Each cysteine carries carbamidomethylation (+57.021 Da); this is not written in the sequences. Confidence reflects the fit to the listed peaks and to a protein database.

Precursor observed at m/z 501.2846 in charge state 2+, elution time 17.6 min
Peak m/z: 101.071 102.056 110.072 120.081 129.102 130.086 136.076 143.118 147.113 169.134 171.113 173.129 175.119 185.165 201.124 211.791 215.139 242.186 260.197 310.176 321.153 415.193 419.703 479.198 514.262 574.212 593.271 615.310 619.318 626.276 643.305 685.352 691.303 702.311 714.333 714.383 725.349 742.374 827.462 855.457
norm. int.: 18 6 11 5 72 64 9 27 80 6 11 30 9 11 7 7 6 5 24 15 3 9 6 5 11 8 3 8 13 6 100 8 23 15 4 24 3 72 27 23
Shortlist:
* REEVEVLK, 0.99
Modifications: none
Elemental formula: C43H76N12O15
Calculated monoisotopic mass: 1000.5553 Da
Mass error: -0.7 ppm
Cleavages seen: 5 of 7
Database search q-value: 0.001
Stretches of unproven order: R1-E3
Marked peaks: 147.113 [y1 +K]; 260.197 [y2 +L]; 415.193 [b3 +REE]; 514.262 [b4 +V]; 643.305 [b5 +E]; 742.374 [b6 +V]; 855.457 [b7 +L]; 129.102 [y1-18]; 130.086 [y1-17]; 242.186 [y2-18]; 626.276 [b5-17]; 725.349 [b6-17]; 615.310 [a5]; 714.383 [a6]; 827.462 [a7]; 102.056 [immonium E]

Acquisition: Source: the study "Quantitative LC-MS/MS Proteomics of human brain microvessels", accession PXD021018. The biological material was derived from Homo sapiens. The sample: material: brain microvessels; extract: tryptic peptides (FASP). For digestion, trypsin was used. The peptide ions were fragmented by HCD; the mass spectrometer was Q Exactive HF.